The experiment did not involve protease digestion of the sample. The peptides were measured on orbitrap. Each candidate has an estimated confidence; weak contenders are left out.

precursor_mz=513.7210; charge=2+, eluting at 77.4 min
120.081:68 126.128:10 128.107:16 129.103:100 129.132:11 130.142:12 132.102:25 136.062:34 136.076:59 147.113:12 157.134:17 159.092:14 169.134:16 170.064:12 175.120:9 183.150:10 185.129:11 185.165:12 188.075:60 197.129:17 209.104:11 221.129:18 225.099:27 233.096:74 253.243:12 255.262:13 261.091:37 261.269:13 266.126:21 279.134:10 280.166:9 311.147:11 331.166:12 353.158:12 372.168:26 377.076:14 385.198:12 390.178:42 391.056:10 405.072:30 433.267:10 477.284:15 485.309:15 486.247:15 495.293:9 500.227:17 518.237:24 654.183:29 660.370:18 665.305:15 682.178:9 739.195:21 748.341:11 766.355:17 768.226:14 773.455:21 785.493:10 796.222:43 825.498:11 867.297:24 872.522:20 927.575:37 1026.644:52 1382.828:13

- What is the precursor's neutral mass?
  Using (m/z − 1.00728) × 2, the mass is 1025.427 Da.

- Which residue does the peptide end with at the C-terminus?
  F = phenylalanine.

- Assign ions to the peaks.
  390.178 (y3 +HSF), 518.237 (y5 +GA), 665.305 (y6 +F), 766.355 (y7 +T), 261.091 (b2 +ME), 372.168 (y3-18), 500.227 (y5-18), 748.341 (y7-18), 233.096 (a2), 266.126 (GAH internal), 353.158 (GAHS internal), 120.081 (immonium F)

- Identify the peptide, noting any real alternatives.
  METFGAHSF - 99%

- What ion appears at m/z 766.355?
  At m/z 766.355: y7, corresponding to the last 7 residues (TFGAHSF), charge 1+.